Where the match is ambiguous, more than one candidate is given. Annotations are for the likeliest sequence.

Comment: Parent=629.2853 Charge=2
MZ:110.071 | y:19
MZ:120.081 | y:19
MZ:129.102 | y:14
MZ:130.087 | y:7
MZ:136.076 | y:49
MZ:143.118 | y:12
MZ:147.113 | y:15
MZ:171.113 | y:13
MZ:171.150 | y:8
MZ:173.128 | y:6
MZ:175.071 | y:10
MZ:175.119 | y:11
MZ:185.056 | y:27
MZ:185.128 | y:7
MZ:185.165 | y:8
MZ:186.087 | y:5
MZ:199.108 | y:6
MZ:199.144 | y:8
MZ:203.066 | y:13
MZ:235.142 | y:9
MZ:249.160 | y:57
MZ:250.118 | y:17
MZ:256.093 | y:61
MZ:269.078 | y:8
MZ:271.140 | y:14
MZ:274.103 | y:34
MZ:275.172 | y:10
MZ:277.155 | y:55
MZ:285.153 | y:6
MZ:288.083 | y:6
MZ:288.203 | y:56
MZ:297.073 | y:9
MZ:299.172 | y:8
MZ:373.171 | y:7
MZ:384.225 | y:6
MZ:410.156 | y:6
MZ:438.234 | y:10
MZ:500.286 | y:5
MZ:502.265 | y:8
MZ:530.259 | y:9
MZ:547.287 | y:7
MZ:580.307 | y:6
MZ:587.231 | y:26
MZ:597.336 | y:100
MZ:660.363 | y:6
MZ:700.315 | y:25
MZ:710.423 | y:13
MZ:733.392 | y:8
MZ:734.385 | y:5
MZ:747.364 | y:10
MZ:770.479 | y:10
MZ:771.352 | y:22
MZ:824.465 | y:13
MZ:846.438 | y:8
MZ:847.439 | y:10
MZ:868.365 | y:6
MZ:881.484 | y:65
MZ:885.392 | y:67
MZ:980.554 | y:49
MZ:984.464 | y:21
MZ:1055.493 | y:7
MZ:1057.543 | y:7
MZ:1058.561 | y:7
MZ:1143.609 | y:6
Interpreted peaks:
| m/z | ion |
|---|---|
| 147.113 | y(1) |
| 275.172 | y(3) |
| 438.234 | y(4) |
| 587.231 | y(5) |
| 700.315 | y(6) |
| 771.352 | y(7) |
| 885.392 | y(8) |
| 984.464 | y(9) |
| 1055.493 | y(10) |
| 203.066 | b(2) |
| 274.103 | b(3) |
| 373.171 | b(4) |
| 129.102 | y(1)-H2O |
| 130.087 | y(1)-NH3 |
| 868.365 | y(8)-NH3 |
| 185.056 | b(2)-H2O |
| 256.093 | b(3)-H2O |
| 175.071 | a(2) |
| 285.153 | AVN internal |
| 299.172 | NAI internal |
| 136.076 | imm Y |
Rank 1: DSAVNAIC[Methylthio]YGAK
Certainty: very strong
Elemental formula: C52H84N14O18S2
Monoisotopic mass: 1256.5529 Da
Precursor mass error: +2.5 ppm
Share of listed intensity explained: 38%
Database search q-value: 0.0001
Order not fixed by the main ion series: D1-S2, G10-A11
Another precursor seems to contribute: IYVGNLPPDIR [z=2] - y(1) 175.119, b(2) 277.155, y(2) 288.203, b(5) 547.287, y(5) 597.336, y(6) 710.423, y(7) 824.465, y(8) 881.484, y(9) 980.554, y(10) 1143.609

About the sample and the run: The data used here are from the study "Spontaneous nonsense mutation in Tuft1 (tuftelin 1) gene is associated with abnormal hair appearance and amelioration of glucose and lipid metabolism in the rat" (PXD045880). Sampled organism(s): Rattus norvegicus. Sample conditions: strain: BXH6 recombinant inbred; material: liver; genotype: Tuft1 nonsense mutant. Digestion: trypsin. Peptides were fragmented with HCD and the spectra were recorded on Orbitrap Exploris 480.